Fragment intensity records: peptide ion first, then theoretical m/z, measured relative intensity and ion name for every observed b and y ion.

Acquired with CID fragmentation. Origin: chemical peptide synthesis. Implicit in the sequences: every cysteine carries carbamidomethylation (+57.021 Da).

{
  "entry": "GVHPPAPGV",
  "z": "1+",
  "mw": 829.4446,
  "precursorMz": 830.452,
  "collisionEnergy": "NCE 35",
  "peak_mz": [272.160, 294.156, 343.198, 440.250, 537.303, 559.299, 656.352, 674.362, 713.373],
  "intensity": [4, 2, 1, 2, 100, 17, 4, 11, 2],
  "label": ["y3", "b3", "y4", "y5", "y6", "b6", "b7", "y7", "b8"]
}

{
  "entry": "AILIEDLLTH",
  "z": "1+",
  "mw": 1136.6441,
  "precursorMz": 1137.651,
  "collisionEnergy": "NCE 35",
  "peak_mz": [370.208, 411.297, 483.293, 540.339, 598.320, 655.366, 727.362, 768.450, 840.446, 881.534, 953.530, 982.582],
  "intensity": [4, 14, 12, 7, 14, 70, 12, 100, 10, 42, 14, 50],
  "label": ["y3", "b4", "y4", "b5", "y5", "b6", "y6", "b7", "y7", "b8", "y8", "b9"]
}

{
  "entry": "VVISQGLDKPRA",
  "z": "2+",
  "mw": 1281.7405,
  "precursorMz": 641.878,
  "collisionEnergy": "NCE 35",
  "peak_mz": [199.144, 246.156, 312.228, 343.209, 350.211, 378.722, 399.260, 442.751, 471.304, 486.267, 519.303, 527.319, 542.809, 584.340, 586.331, 592.343, 597.354, 697.424, 699.415, 756.436, 812.451, 884.495, 940.546, 971.527, 1037.599, 1084.611],
  "intensity": [5, 1, 7, 25, 2, 3, 5, 6, 95, 42, 3, 10, 100, 12, 19, 19, 97, 6, 9, 40, 41, 15, 3, 33, 1, 23],
  "label": ["b2", "y2", "b3", "y3", "y6 2+", "y7 2+", "b4", "y8 2+", "y4", "y9 2+", "b10 2+", "b5", "y10 2+", "b6", "y5", "y11 2+", "b11 2+", "b7", "y6", "y7", "b8", "y8", "b9", "y9", "b10", "y10"]
}

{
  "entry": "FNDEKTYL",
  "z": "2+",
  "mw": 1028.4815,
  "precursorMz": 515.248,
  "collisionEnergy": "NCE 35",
  "peak_mz": [262.119, 262.658, 295.165, 377.146, 384.692, 396.213, 441.714, 449.701, 506.188, 524.308, 634.283, 653.350, 735.331, 768.377, 882.420, 898.394],
  "intensity": [32, 4, 20, 13, 100, 4, 15, 26, 62, 11, 6, 21, 19, 94, 23, 32],
  "label": ["b2", "y4 2+", "y2", "b3", "y6 2+", "y3", "y7 2+", "b7 2+", "b4", "y4", "b5", "y5", "b6", "y6", "y7", "b7"]
}

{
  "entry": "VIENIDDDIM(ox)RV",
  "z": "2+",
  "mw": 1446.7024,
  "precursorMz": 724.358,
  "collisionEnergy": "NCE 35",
  "peak_mz": [213.160, 274.187, 342.202, 421.223, 440.197, 456.245, 496.740, 534.307, 553.761, 569.329, 618.282, 649.334, 665.819, 674.824, 684.356, 764.361, 799.383, 879.388, 914.410, 992.472, 1027.494, 1106.515, 1174.530, 1235.557],
  "intensity": [3, 9, 6, 20, 2, 12, 2, 11, 2, 35, 34, 16, 76, 8, 16, 20, 6, 100, 7, 18, 7, 28, 8, 29],
  "label": ["b2", "y2", "b3", "y3", "y7 2+", "b4", "y8 2+", "y4", "y9 2+", "b5", "y10 2+", "y5", "b11 2+", "y11 2+", "b6", "y6", "b7", "y7", "b8", "y8", "b9", "y9", "b10", "y10"]
}